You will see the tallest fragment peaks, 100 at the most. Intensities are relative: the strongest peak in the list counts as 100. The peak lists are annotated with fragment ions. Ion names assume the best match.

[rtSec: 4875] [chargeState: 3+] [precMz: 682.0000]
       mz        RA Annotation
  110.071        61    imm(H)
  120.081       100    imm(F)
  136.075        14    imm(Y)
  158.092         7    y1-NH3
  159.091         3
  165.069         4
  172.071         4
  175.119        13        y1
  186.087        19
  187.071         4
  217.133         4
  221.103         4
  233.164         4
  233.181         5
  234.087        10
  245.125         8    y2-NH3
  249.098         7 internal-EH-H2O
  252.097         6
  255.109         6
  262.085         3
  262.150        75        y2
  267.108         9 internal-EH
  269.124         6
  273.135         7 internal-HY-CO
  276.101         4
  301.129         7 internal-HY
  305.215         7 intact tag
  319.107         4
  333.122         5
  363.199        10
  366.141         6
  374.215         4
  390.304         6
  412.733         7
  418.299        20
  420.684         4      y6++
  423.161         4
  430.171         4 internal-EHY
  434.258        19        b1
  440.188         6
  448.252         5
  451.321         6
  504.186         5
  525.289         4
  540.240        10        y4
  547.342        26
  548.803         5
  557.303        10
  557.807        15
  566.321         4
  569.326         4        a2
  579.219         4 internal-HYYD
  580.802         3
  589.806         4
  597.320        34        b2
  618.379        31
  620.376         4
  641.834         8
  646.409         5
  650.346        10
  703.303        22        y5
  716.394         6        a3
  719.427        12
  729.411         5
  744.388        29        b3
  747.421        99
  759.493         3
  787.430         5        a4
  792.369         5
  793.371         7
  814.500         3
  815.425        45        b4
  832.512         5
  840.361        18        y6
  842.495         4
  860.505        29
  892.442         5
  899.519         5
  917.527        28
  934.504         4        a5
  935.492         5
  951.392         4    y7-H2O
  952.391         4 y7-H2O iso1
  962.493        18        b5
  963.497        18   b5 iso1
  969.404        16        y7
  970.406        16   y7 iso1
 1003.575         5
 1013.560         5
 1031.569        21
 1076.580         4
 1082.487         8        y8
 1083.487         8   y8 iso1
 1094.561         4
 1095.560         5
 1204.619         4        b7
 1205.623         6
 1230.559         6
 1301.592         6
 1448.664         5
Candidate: [+304.2071]-EYFAFIEHYYDSR, 99%
Elemental formula: C91[13C]7H131N19[15N]2O27
Theoretical neutral mass: 2042.9699 Da
Error: +4.1 ppm
Explained intensity: 51%
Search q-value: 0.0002
Taxon: Homo sapiens
Residues whose order the peaks leave open: Y10-D11

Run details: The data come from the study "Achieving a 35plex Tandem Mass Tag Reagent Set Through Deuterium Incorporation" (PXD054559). Organism of origin: Homo sapiens. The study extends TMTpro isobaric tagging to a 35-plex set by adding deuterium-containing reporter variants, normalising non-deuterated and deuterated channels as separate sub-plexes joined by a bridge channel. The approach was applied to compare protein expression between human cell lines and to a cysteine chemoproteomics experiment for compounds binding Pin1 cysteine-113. Sample conditions: material: cells. Proteolysis was carried out with trypsin. Precursors were fragmented using HCD.